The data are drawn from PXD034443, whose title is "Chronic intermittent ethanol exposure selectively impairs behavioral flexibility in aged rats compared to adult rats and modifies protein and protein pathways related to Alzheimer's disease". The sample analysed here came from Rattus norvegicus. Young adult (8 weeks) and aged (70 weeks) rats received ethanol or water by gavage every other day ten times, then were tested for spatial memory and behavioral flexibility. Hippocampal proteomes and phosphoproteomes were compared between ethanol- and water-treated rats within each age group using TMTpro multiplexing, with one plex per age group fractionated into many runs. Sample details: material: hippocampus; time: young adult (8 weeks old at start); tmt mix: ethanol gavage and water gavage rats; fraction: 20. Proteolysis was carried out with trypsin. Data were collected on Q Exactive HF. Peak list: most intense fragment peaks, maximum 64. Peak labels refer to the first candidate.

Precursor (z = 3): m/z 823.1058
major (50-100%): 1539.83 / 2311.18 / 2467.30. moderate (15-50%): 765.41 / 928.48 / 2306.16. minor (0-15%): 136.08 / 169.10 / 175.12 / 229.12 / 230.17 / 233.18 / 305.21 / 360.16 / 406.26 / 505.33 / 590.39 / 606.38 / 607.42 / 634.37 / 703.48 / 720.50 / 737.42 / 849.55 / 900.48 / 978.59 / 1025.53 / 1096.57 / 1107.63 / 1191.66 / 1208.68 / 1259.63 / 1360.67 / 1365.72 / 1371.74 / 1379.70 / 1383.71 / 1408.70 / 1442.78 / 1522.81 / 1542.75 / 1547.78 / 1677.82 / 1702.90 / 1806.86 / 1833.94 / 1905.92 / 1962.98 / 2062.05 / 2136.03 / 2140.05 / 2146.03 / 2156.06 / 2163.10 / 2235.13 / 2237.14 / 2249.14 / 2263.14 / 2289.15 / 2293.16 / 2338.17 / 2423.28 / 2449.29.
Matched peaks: 175.12 -> y1+; 607.42 -> y2+; 720.50 -> y3+; 849.55 -> y4+; 978.59 -> y5+; 1107.63 -> y6+; 1208.68 -> y7+; 1371.74 -> y8+; 1442.78 -> y9+; 1539.83 -> y10+; 1702.90 -> y11+; 1833.94 -> y12+; 1962.98 -> y13+; 2062.05 -> y14+; 406.26 -> b1+; 505.33 -> b2+; 634.37 -> b3+; 765.41 -> b4+; 928.48 -> b5+; 1025.53 -> b6+; 1096.57 -> b7+; 1259.63 -> b8+; 1360.67 -> b9+; 590.39 -> y2-NH3+; 703.48 -> y3-NH3+; 1191.66 -> y7-NH3+; 1522.81 -> y10-NH3+; 606.38 -> a3+; 737.42 -> a4+; 900.48 -> a5+; 2467.30 -> precursor+; 169.10 -> int(PA); 229.12 -> int(VE); 360.16 -> int(VEM); 136.08 -> imm Y; 305.21 -> tag ion
Putative peptide: [+304.2071]-TVEMYPAYTEEELK[+304.2071]R (very high, 99%)
Mods: a TMTpro tag on the N-terminus and a TMTpro tag on K14
Elemental formula: C98[13C]14H177N21[15N]4O34S
Intensity explained: 62%
Bond coverage: 14 of 14
From protein: Nucleobindin-1 (Nucb1, Q63083)
Residues: 334-348
Protein's organism: Rattus norvegicus